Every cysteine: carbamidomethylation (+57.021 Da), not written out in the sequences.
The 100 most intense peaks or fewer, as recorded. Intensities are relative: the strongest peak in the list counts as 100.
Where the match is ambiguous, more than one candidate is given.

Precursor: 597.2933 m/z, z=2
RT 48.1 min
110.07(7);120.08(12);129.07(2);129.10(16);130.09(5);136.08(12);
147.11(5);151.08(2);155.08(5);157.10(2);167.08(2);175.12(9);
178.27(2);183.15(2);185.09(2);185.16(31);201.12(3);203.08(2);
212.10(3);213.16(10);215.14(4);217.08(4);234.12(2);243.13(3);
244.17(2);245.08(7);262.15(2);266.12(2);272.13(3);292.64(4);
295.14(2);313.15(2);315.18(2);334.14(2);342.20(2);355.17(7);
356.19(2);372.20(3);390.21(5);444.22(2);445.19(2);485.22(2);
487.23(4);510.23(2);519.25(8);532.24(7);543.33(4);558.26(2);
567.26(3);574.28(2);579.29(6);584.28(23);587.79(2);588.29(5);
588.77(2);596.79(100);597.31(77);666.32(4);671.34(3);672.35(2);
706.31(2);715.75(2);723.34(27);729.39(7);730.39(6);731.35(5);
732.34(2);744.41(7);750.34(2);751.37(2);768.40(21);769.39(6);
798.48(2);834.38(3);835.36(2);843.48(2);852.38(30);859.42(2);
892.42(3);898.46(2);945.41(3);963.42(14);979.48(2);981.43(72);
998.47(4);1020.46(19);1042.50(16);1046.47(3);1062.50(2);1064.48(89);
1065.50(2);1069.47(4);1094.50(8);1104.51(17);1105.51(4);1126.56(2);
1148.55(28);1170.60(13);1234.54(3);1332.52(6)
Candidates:
* VIEEGFEQSR, near certain
Modified residues: none
Chemical formula: C51H80N14O19
Calculated monoisotopic mass: 1192.5724 Da
Precursor mass error: -0.3 ppm
Intensity explained: 28%
Bond coverage: 9 of 9
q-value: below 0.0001
Source protein: Presequence protease, mitochondrial (g.27585, A0A1B6GPN1)
Neutral mass: 1192.572 Da
Order not fixed by the main ion series: none
Peak assignments:
ion	m/z
y1	175.12
y2	262.15
y3	390.21
y4	519.25
y5	666.32
y6	723.34
y7	852.38
y8	981.43
y9	1094.50
b2	213.16
b3	342.20
y3-18	372.20
y6-17	706.31
y7-18	834.38
y7-17	835.36
y8-18	963.42
a2	185.16
precursor-18^2	588.29
internal EGF	334.14
immonium F	120.08

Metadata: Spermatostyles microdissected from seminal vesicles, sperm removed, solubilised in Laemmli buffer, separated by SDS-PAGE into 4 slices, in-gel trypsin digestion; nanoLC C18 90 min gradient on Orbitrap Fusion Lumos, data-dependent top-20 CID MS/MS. Conditions of this sample: organism: Cuerna striata; material: spermatostyles (pooled from several males); extract: SDS-PAGE gel slice, in-gel tryptic digest; fraction: gel slice 2. enzyme=trypsin. These spectra were measured on Orbitrap Fusion Lumos.